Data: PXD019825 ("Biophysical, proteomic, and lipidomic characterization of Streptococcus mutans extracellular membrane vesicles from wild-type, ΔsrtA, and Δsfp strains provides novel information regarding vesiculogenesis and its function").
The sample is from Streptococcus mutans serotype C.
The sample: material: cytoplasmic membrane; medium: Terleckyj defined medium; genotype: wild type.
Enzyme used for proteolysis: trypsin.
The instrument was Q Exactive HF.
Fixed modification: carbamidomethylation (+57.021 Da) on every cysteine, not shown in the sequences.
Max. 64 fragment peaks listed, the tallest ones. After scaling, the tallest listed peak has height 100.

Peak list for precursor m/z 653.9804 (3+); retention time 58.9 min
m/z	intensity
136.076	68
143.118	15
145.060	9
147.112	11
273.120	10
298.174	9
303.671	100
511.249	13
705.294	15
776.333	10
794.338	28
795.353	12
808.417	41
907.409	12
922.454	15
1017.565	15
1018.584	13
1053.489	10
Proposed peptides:
  HAYSYTAIMNPTVNSYK: strong
Modifications: none; Molecular formula: C88H130N22O27S; Theoretical neutral mass: 1958.9196 Da; Mass error: -0.1 ppm; Bond coverage: 6 of 16; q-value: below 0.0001; Source protein: Glutamine synthetase (glnA, A0AAX1K149); Residues: 285-301; Order not fixed by the main ion series: H1-A7, P11-V13, N14-Y16
Fragment matches: immonium Y (136.08) | y1 (147.11) | PTV internal (298.17) | y4 (511.25) | b6-18 (705.29) | b7-18 (776.33) | b7 (794.34) | y7 (808.42) | b16^2+ (907.41) | y8 (922.45) | y9 (1053.49)